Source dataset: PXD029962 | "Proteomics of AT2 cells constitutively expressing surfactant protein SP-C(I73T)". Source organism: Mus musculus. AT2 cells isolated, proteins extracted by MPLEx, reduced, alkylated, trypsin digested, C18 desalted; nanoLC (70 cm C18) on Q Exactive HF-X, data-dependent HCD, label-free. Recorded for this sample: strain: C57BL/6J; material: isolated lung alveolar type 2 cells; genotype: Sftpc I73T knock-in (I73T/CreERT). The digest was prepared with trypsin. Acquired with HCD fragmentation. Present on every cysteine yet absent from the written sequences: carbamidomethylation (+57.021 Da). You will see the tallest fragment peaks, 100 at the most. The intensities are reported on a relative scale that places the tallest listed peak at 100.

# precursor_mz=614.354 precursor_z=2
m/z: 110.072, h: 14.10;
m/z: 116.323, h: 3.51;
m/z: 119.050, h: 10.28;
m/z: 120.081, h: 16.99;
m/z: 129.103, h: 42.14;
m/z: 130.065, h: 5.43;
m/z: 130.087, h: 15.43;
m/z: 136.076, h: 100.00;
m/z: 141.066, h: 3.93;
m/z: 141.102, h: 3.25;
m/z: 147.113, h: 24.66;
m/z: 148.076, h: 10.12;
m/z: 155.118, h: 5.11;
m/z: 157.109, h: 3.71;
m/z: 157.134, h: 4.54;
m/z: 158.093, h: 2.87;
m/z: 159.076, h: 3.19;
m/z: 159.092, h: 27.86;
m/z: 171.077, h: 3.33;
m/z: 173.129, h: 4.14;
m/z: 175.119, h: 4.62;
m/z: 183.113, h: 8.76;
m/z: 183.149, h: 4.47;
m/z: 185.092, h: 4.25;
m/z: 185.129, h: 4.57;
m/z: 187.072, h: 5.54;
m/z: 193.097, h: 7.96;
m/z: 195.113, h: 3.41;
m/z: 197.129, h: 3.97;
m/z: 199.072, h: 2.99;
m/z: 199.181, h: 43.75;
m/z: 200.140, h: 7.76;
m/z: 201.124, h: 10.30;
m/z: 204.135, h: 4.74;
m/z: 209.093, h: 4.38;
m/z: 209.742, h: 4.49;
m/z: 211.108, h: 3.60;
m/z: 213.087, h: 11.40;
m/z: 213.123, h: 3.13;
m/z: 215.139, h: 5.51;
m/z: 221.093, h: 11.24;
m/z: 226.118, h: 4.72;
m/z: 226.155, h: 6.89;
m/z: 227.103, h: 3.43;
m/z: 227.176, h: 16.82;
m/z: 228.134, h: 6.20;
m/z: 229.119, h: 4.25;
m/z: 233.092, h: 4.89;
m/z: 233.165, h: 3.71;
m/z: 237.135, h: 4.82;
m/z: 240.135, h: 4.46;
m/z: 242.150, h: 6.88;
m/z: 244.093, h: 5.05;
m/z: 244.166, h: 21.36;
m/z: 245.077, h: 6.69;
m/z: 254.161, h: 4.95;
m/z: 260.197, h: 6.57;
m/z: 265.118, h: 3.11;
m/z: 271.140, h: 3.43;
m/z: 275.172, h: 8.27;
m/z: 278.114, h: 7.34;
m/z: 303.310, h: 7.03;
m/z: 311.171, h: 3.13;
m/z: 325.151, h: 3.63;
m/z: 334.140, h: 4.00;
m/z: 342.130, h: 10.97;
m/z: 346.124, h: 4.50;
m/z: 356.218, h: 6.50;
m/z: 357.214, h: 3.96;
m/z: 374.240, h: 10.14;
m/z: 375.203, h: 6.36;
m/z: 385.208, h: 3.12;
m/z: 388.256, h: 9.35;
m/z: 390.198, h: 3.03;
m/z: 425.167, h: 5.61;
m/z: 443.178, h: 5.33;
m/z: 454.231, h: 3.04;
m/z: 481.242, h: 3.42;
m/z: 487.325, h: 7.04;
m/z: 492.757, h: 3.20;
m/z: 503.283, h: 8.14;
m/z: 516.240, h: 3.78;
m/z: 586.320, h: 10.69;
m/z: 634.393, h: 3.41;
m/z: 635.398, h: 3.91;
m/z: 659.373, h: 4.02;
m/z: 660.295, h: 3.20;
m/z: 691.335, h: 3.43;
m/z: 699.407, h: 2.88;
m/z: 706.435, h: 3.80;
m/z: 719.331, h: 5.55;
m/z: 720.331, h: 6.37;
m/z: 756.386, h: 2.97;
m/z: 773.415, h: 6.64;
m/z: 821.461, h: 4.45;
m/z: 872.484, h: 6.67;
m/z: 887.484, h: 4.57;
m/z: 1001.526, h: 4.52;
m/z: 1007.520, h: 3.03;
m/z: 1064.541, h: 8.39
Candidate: LIEVNGVDLAGK [secure]
Molecular formula: C54H94N14O18 | Calculated monoisotopic mass: 1226.6871 Da | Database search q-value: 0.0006 | Protein match: Partitioning defective 3 homolog (Pard3, Q99NH2) | Measured neutral mass: 1226.693 Da | Residues whose order the peaks leave open: G6-V7
Annotation:
mz,ion
147.113,y1
204.135,y2
275.172,y3
388.256,y4
503.283,y5
659.373,y7
773.415,y8
872.484,y9
1001.526,y10
227.176,b2
356.218,b3
129.103,y1-H2O
130.087,y1-NH3
756.386,y8-NH3
492.757,y10-NH3^2+
199.181,a2
242.150,int LAG
271.140,int VNG
385.208,int GVDL
Probably mixed in: YGGEDAFINIK, 2+, precursor 613.81. Ions: b2 221.093, y2 260.197, b3 278.114, y3 374.240, y4 487.325, y5 634.393